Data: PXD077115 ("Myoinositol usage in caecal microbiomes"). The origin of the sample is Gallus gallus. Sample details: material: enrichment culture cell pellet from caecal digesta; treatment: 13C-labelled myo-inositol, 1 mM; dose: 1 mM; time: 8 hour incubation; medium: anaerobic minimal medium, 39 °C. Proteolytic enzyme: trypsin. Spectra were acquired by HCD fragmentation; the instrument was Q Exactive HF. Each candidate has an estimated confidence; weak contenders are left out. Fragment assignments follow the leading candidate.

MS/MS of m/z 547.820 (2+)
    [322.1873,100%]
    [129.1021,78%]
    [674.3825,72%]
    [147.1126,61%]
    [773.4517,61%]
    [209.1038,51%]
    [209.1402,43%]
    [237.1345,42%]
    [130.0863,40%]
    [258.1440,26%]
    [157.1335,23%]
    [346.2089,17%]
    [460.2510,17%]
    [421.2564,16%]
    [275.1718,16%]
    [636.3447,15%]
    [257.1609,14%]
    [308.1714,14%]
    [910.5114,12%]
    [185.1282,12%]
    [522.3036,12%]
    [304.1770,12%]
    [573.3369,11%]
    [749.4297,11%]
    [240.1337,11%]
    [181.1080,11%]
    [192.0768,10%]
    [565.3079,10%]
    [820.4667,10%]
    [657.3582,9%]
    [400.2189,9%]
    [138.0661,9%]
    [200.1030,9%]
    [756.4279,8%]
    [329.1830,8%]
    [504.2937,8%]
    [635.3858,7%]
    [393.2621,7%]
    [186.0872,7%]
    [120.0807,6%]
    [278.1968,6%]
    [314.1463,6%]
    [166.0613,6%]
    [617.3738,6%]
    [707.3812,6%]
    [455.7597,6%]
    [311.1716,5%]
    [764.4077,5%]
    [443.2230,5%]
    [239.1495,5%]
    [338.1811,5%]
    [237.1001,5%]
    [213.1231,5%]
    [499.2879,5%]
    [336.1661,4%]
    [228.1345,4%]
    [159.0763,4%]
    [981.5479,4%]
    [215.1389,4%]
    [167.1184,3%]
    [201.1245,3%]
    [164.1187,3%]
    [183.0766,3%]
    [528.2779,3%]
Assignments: 147.1126 (y1+ +K); 275.1718 (y2+ +Q); 346.2089 (y3+ +A); 460.2510 (y4+ +N); 573.3369 (y5+ +L); 674.3825 (y6+ +T); 773.4517 (y7+ +V); 910.5114 (y8+ +H); 455.7597 (y8++); 981.5479 (y9+ +A); 185.1282 (b2+ +IA); 322.1873 (b3+ +H); 421.2564 (b4+ +V); 522.3036 (b5+ +T); 635.3858 (b6+ +L); 749.4297 (b7+ +N); 820.4667 (b8+ +A); 129.1021 (y1-H2O+); 130.0863 (y1-NH3+); 257.1609 (y2-H2O+); 258.1440 (y2-NH3+); 329.1830 (y3-NH3+); 443.2230 (y4-NH3+); 657.3582 (y6-NH3+); 756.4279 (y7-NH3+); 167.1184 (b2-H2O+); 304.1770 (b3-H2O+); 504.2937 (b5-H2O+); 617.3738 (b6-H2O+); 157.1335 (a2+); 393.2621 (a4+); 181.1080 (AH-CO internal); 186.0872 (NA internal); 200.1030 (AQ internal); 201.1245 (VT internal); 209.1038 (AH internal); 209.1402 (HV-CO internal); 215.1389 (TL internal); 228.1345 (LN internal); 237.1345 (HV internal); 308.1714 (AHV internal); 314.1463 (NAQ internal); 338.1811 (HVT internal); 400.2189 (TLNA internal)
Best hit: IAHVTLNAQK, confident, 99%
Monoisotopic mass: 1093.6244 Da; Matched intensity: 88%; Bonds covered: 9 of 9; Species: Gallus gallus; Neutral mass: 1093.625 Da; Stretches of unproven order: none